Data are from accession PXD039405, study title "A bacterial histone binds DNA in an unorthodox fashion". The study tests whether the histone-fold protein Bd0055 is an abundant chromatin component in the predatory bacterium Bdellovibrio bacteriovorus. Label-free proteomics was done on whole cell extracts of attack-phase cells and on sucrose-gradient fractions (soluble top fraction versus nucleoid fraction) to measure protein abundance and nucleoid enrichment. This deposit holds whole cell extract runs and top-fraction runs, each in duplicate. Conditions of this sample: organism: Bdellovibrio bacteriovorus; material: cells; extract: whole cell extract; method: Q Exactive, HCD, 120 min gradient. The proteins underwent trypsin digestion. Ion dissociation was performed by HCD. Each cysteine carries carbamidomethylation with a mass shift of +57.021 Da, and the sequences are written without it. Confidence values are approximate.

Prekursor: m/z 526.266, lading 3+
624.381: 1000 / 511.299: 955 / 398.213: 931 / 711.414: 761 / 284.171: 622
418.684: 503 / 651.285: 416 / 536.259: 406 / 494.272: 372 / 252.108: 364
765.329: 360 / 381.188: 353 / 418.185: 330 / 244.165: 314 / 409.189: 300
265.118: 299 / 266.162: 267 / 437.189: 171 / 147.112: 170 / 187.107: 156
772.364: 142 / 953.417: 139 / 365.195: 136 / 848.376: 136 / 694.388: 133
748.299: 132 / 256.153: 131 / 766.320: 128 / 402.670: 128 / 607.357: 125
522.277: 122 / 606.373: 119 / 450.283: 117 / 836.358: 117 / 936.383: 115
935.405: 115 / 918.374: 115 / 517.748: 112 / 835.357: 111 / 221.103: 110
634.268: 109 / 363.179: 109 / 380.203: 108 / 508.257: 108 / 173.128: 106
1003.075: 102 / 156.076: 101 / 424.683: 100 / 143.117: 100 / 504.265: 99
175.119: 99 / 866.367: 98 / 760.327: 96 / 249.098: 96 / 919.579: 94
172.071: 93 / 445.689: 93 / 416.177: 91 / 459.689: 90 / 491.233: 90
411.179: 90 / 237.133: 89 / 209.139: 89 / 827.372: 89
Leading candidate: GNQHVDNTSLINHK
Match probability: 99%
Modified residues: none
Formula: C65H105N23O23
Matched intensity: 65%
Protein: Transport protein involved in the [Fe-S] cluster assembly (sufD, Q6MRA4)
Residues: 272-285
Order not shown by the fragments: G1-N2, Q3-H4
What each peak is: y1 at 147.11 | b2 at 172.07 | int(HV-CO) at 209.14 | int(HV) at 237.13 | int(NH) at 252.11 | y4 2+ at 256.15 | y2-H2O at 266.16 | y2 at 284.17 | int(QHV) at 365.20 | y3-H2O at 380.20 | y3-NH3 at 381.19 | y3 at 398.21 | b8-H2O 2+ at 424.68 | b4 at 437.19 | y4-NH3 at 494.27 | y4 at 511.30 | b5 at 536.26 | y5-NH3 at 607.36 | y5 at 624.38 | b6-NH3 at 634.27 | b6 at 651.29 | y6-NH3 at 694.39 | y6 at 711.41 | b7-NH3 at 748.30 | b7 at 765.33 | b8-H2O at 848.38 | b8 at 866.37 | b9-H2O at 935.41 | b9-NH3 at 936.38 | b9 at 953.42